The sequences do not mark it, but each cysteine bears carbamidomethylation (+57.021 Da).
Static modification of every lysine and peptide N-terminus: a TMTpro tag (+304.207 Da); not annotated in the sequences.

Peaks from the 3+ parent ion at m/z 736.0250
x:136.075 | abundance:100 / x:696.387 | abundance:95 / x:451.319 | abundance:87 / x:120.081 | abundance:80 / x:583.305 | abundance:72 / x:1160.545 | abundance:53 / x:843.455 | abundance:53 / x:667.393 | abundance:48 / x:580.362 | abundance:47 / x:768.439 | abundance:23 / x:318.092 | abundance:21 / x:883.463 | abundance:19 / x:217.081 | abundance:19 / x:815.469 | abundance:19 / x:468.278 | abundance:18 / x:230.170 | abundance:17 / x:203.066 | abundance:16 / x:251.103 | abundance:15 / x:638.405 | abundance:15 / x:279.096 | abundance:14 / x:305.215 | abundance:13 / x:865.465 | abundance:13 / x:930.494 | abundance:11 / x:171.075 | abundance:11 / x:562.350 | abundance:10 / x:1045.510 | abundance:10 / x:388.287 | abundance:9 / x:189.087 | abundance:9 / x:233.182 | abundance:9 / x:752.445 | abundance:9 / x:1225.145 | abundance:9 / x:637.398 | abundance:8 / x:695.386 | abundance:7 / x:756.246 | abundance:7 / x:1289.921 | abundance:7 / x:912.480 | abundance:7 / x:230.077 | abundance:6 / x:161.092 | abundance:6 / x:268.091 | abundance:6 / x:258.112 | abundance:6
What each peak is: 451.319 [y1] | 580.362 [y2] | 667.393 [y3] | 768.439 [y4] | 883.463 [y5] | 468.278 [b1] | 583.305 [b2] | 696.387 [b3] | 843.455 [b4] | 930.494 [b5] | 1045.510 [b6] | 1160.545 [b7] | 562.350 [y2-H2O] | 865.465 [y5-H2O] | 912.480 [b5-H2O] | 161.092 [internal-TS-CO] | 171.075 [internal-TS-H2O] | 189.087 [internal-TS] | 203.066 [internal-SD] | 217.081 [internal-DT] | 251.103 [internal-DY-CO] | 279.096 [internal-DY] | 318.092 [internal-SDD] | 120.081 [imm. F] | 136.075 [imm. Y] | 305.215 [whole tag]
Peptide call: YDLFSDDYDTSEK
Confidence: secure
Modified residues: only the fixed ones | Elemental formula: C86[13C]14H146N16[15N]4O35 | Error: -3.6 ppm | Explained intensity: 87% | Bond coverage: 12 of 12 | Taxon: Homo sapiens

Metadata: The analysed material came from Homo sapiens. The sample: run type: fraction series; material: spinal cord tissue; extract: high-pH reversed-phase peptide fraction; fraction: 56. Enzyme: trypsin. Fragment spectra were generated by HCD and measured on Orbitrap Astral.